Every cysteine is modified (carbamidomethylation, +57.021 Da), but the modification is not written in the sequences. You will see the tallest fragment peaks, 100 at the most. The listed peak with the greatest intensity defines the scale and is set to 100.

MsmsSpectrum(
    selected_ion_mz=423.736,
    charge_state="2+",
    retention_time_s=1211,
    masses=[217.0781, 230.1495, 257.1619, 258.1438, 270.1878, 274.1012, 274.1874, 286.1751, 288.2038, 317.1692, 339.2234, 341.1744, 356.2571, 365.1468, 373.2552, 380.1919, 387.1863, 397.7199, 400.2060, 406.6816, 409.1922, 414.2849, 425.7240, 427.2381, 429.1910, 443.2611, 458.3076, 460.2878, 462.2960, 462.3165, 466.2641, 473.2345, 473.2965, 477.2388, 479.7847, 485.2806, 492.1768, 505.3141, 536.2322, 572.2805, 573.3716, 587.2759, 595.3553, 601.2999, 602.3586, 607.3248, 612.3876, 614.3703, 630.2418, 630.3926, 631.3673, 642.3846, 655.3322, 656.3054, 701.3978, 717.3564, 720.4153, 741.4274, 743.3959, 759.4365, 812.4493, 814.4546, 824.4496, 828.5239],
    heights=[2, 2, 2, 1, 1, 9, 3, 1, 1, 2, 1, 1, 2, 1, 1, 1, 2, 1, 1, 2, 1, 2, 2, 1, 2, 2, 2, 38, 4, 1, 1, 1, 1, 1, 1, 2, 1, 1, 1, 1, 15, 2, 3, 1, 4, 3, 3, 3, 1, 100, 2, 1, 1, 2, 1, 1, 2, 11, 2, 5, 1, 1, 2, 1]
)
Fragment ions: 274.1874 = y2+ +VR, 373.2552 = y3+ +V, 460.2878 = y4+ +S, 573.3716 = y5+ +I, 630.3926 = y6+ +G, 759.4365 = y7+ +E, 274.1012 = b3+ +SEG, 387.1863 = b4+ +I, 257.1619 = y2-NH3+, 443.2611 = y4-NH3+, 612.3876 = y6-H2O+, 741.4274 = y7-H2O+, 258.1438 = internal GIS, 286.1751 = internal SVV
First choice: SEGISVVR 0.99
Mods: none; Chemical formula: C35H63N11O13; Theoretical neutral mass: 845.4607 Da; Intensity explained: 70%; Bond coverage: 6 of 7; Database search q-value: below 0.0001; From protein: Uncharacterized protein (CCNA_01024, A0A0H3C8F9); Position in protein: 61-68; Order not fixed by the main ion series: V7-R8

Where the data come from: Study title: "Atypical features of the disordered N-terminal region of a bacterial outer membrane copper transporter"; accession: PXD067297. Species of origin: Caulobacter vibrioides NA1000. Recorded for this sample: strain: NA1000; medium: PYE. The digesting enzyme was trypsin. Instrument | timsTOF Pro.